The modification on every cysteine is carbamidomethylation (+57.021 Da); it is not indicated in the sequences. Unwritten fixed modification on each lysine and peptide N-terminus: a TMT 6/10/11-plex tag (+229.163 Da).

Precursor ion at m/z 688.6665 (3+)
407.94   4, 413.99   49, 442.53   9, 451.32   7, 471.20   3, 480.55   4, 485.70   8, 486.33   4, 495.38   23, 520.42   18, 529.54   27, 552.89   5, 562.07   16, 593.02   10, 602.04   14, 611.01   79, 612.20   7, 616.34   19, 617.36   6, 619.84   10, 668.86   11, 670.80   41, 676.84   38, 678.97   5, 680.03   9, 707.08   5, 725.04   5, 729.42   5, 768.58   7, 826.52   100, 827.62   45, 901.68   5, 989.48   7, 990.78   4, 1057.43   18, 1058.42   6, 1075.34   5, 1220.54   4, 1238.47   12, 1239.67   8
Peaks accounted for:
- 616.34: y6
- 729.42: y7 +I
- 826.52: y8 +P
- 413.99: y8 2+
- 989.48: y9 +Y
- 495.38: y9 2+
- 1075.34: b9
- 1238.47: b10 +Y
- 725.04: b12 2+ +PI
- 486.33: y9-H2O 2+
- 1057.43: b9-H2O
- 1220.54: b10-H2O
- 611.01: b10-H2O 2+
- 529.54: b9-H2O 2+ or y5
- 617.36: y6 isotope
- 827.62: y8 isotope
- 1058.42: b9-H2O isotope
Candidates: {"SS[Phospho]SVGSSSSYPISPAVSR": "very weak", "SSS[Phospho]VGSSSSYPISPAVSR": "very weak", "SSSVGS[Phospho]SSSYPISPAVSR": "very weak", "SSSVGSS[Phospho]SSYPISPAVSR": "very weak"}

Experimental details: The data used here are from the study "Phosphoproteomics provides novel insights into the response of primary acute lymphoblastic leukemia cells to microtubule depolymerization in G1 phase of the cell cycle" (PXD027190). The analysed material came from Homo sapiens. Sample conditions: strain: ALL-5 primary acute lymphoblastic leukemia cells; material: cells (G1 phase, elutriated); health: acute lymphoblastic leukemia; medium: Iscove's Modified Dulbecco's Medium with supplements; extract: phosphopeptide enriched (TiO2 and Fe-NTA). Proteins were subjected to digestion with trypsin. Mass spectrometer used: Orbitrap Fusion Lumos. Expect fragment mass errors of up to 0.5 m/z.